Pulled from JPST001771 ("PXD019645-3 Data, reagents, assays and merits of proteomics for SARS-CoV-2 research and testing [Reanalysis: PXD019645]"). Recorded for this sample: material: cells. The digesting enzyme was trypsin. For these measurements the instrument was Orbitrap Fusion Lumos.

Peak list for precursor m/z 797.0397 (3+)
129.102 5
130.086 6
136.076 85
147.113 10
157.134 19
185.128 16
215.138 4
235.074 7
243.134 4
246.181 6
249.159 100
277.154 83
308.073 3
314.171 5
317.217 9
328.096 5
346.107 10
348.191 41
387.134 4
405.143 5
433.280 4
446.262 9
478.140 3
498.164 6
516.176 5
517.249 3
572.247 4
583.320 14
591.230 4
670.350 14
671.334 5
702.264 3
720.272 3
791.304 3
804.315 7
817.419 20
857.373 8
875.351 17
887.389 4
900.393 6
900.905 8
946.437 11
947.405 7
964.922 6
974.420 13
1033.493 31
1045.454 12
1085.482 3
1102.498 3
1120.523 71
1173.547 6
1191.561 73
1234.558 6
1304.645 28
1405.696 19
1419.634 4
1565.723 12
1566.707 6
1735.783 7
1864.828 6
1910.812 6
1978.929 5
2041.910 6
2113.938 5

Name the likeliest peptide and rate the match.
YLALESM[Oxidation]C[Carbamidomethyl]TLASSEFSHEAVK
Probability correct: 0.99

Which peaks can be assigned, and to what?
129.10 y1-H2O, 130.09 y1-NH3, 136.08 immonium Y, 147.11 y1, 157.13 internal LA-CO, 185.13 internal LA, 215.14 internal TL, 235.07 internal SM[Oxidation], 243.13 internal LE, 246.18 y2, 249.16 a2, 277.15 b2, 308.07 internal M[Oxidation]C[Carbamidomethyl], 314.17 internal ALE, 317.22 y3, 348.19 b3, 446.26 y4, 517.25 y9^2+, 583.32 y5, 670.35 y6, 817.42 y7, 900.39 y16^2+, 964.92 y17^2+, 1033.49 y9, 1120.52 y10, 1173.55 y11-H2O, 1191.56 y11, 1304.65 y12, 1405.70 y13, 1565.72 y14, 1735.78 y16-CH4SO, 1864.83 y17-CH4SO, 1910.81 y17-H2O, 2041.91 y18

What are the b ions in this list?
b2 and b3.

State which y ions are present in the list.
y1, y2, y3, y4, y5, y6, y7, y9, y10, y11, y12, y13, y14, y16, y17 and y18.

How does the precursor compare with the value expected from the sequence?
The calculated m/z is 797.0399, so the error is -0.2 ppm.